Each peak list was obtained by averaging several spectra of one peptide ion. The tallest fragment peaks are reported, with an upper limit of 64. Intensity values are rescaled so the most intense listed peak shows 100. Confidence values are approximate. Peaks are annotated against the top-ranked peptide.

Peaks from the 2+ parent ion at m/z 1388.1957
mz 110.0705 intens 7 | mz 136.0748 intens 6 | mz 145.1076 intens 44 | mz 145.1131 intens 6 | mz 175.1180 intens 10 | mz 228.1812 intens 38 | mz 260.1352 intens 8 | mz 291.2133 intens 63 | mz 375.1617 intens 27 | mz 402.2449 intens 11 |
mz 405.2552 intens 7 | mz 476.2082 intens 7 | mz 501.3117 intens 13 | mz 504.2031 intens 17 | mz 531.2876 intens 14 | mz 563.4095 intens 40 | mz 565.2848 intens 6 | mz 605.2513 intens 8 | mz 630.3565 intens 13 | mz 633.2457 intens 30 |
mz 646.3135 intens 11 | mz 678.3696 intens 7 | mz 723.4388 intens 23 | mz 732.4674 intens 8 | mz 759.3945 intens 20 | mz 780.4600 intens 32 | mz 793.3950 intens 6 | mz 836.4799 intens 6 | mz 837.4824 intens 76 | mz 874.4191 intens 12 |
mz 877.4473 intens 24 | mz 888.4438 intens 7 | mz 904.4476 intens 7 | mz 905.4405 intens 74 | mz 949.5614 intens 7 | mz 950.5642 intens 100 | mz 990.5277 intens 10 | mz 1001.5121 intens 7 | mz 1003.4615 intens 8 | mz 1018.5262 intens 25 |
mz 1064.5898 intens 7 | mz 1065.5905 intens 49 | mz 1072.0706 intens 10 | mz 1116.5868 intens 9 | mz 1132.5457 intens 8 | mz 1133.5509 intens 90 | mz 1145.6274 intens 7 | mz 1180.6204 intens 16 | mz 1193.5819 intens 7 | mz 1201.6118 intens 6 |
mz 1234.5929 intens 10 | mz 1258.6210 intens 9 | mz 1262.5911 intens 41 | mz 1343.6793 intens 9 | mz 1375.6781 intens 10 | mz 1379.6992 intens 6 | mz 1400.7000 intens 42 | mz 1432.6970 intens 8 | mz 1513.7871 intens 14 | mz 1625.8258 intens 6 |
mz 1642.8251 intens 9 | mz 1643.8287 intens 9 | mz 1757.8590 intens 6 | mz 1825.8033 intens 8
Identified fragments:
291.2133 → y1 +K[iTRAQ4plex]
563.4095 → y2 +K[iTRAQ4plex]
723.4388 → y3 +C[Carbamidomethyl]
780.4600 → y4 +G
837.4824 → y5 +G
950.5642 → y6 +I
1065.5905 → y7 +D
1180.6204 → y8 +D
1343.6793 → y9 +Y
1400.7000 → y10 +G
1513.7871 → y11 +I
1642.8251 → y12 +E
1757.8590 → y13 +D
1072.0706 → y15^2 +K[iTRAQ4plex]L
1258.6210 → y18^2 +DEE
260.1352 → b1 +[iTRAQ4plex]-D
375.1617 → b2 +D
504.2031 → b3 +E
633.2457 → b4 +E
905.4405 → b5 +K[iTRAQ4plex]
1018.5262 → b6 +L
1133.5509 → b7 +D
1262.5911 → b8 +E
1375.6781 → b9 +I
1432.6970 → b10 +G
1825.8033 → b13 +YDD
476.2082 → a3
605.2513 → a4
877.4473 → a5
990.5277 → a6
1234.5929 → a8
402.2449 → int EK[iTRAQ4plex]
501.3117 → int K[iTRAQ4plex]LD
531.2876 → int EEK[iTRAQ4plex]
630.3565 → int EK[iTRAQ4plex]LD
646.3135 → int DEEK[iTRAQ4plex]
136.0748 → immonium Y
145.1076 → tag ion
1643.8287 → y12 M+1
Top candidate: [iTRAQ4plex]-DDEEK[iTRAQ4plex]LDEIGYDDIGGC[Carbamidomethyl]K[iTRAQ4plex]K[iTRAQ4plex] [near certain]
Matched intensity: 82%; Bonds covered: 18 of 18; Residues the ladder does not order: none

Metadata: Taxon: Plasmodium falciparum. Precursor fragmentation: HCD.